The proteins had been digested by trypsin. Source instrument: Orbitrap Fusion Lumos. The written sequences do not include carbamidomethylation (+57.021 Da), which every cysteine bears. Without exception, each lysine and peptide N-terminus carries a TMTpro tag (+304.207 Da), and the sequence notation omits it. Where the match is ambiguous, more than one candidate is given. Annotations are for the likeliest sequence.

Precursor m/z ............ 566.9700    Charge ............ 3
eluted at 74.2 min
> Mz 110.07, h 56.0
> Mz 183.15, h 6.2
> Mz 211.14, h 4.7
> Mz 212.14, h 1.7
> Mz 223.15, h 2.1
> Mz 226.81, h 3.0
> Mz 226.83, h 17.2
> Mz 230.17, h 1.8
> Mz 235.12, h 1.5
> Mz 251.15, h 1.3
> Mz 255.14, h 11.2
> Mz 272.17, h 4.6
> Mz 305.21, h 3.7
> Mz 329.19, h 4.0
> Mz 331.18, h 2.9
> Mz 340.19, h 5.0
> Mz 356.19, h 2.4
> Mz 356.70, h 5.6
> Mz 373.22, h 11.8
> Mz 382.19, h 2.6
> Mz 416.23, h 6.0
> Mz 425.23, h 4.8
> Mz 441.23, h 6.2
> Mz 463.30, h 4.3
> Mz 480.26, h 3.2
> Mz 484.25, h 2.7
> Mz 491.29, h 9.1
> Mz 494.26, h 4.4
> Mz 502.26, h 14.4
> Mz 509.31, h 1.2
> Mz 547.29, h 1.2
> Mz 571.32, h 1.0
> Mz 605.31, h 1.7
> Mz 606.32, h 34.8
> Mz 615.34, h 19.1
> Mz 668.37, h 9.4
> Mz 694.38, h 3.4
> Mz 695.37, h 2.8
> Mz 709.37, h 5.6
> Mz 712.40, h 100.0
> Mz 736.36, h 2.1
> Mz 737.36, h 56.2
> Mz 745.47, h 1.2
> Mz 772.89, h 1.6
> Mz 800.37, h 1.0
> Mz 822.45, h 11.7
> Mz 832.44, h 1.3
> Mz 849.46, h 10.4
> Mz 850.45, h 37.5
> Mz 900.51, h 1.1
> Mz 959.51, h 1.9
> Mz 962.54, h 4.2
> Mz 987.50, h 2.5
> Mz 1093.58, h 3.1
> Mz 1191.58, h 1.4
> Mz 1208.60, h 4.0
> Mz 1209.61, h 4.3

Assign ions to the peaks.
| m/z | ion |
|---|---|
| 272.17 | y2 |
| 373.22 | y3 |
| 502.26 | y4 |
| 615.34 | y5 |
| 712.40 | y6 |
| 356.70 | y6^2 |
| 849.46 | y7 |
| 425.23 | y7^2 |
| 962.54 | y8 |
| 1093.58 | y9 |
| 547.29 | y9^2 |
| 1208.60 | y10 |
| 491.29 | b1 |
| 606.32 | b2 |
| 737.36 | b3 |
| 850.45 | b4 |
| 987.50 | b5 |
| 494.26 | b5^2 |
| 255.14 | y2-NH3 |
| 356.19 | y3-NH3 |
| 484.25 | y4-H2O |
| 694.38 | y6-H2O |
| 695.37 | y6-NH3 |
| 416.23 | y7-H2O^2 |
| 1191.58 | y10-NH3 |
| 832.44 | b4-H2O |
| 463.30 | a1 |
| 709.37 | a3 |
| 822.45 | a4 |
| 959.51 | a5 |
| 183.15 | PL-CO internal |
| 211.14 | PL internal |
| 223.15 | LH-CO internal |
| 235.12 | HP internal |
| 251.15 | LH internal |
| 340.19 | PLE internal |
| 382.19 | MLH internal |
| 441.23 | PLET internal |
| 110.07 | immonium H |
| 305.21 | tag ion |
| 1209.61 | y10 iso1 |

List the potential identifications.
* WN[+0.9840]MLHPLETPR: 99%

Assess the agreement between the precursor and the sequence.
Calculated m/z: 566.9701; error: -0.1 ppm.

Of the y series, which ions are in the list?
y2, y3, y4, y5, y6, y7, y8, y9 and y10.

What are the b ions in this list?
b1, b2, b3, b4 and b5.

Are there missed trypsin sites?
No missed cleavages.